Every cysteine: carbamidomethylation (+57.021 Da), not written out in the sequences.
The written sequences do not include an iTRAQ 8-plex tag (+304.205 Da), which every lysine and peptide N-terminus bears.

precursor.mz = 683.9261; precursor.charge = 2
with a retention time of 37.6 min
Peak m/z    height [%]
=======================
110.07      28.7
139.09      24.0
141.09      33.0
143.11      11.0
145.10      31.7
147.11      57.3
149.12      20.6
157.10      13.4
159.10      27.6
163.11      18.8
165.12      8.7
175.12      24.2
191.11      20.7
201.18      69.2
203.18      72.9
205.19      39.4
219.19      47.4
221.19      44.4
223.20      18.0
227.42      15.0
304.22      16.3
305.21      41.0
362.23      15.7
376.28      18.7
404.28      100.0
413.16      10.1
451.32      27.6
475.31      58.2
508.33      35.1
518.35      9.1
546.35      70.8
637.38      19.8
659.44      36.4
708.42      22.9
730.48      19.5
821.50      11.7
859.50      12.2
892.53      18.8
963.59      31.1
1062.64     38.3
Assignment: VAALAEGK (99%)
Calculated mass: 1365.8441 Da; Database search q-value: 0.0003
Peaks accounted for: {"b1": 404.28, "b3": 546.35, "b2": 475.31, "b4": 659.44, "y2": 508.33, "y1": 451.32, "y4": 708.42, "y3": 637.38, "b5": 730.48, "y6": 892.53, "a1": 376.28, "b6": 859.50, "y5": 821.50, "a3": 518.35}

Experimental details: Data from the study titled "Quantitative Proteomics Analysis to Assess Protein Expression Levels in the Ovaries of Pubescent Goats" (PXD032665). The biological source of the sample is Capra hircus. Recorded for this sample: strain: Anhui white goat; material: ovary; itraq mix: prepubertal and pubertal ovaries. Digest: trypsin. MS instrument: Q Exactive HF.